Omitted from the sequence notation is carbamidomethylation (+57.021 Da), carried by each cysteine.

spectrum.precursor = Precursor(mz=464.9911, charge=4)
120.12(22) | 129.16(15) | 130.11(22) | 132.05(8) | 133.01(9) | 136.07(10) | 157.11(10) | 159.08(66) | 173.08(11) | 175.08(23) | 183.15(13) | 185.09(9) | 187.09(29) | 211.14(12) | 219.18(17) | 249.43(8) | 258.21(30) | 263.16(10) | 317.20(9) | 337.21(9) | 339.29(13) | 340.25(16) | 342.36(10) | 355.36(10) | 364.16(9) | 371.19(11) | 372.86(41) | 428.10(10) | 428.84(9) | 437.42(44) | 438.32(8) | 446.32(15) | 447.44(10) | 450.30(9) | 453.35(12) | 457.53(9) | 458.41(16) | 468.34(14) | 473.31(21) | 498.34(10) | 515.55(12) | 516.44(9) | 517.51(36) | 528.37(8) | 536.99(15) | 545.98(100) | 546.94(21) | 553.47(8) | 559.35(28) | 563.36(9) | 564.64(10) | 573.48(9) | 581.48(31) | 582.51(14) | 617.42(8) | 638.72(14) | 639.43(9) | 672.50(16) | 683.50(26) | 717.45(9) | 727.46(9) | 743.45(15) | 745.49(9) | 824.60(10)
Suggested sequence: KPLELWGCEASAPSRR [0.99]
Formula: C80H129N25O24S
Precursor error: -0.5 ppm
Backbone bonds with an ion: 9 of 15
From protein: Glutathione s-transferase, n-terminal domain containing protein (TGME49_306030, A0A125YIG5)
Residues: 218-233
Species: Toxoplasma gondii
Observed mass: 1855.935 Da
Peak labels: 545.98 y_10++; 159.08 imm. W; 437.42 y_8++; 372.86 y_7++; 517.51 y_9++; 581.48 b_5; 258.21 y_4++; 175.08 y_1; 582.51 b_5 isotope; 638.72 y_11++; 468.34 b_4; 339.29 b_3; 824.60 b_7; 450.30 b_4-H2O; 563.36 b_5-H2O; 249.43 y_4-H2O++

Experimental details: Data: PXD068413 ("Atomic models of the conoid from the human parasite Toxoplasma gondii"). The analysed material came from Toxoplasma gondii. The digesting enzyme was trypsin. Measurements were performed with Orbitrap Eclipse as the instrument. Fragments were measured at unit resolution, so match them within 0.5 m/z.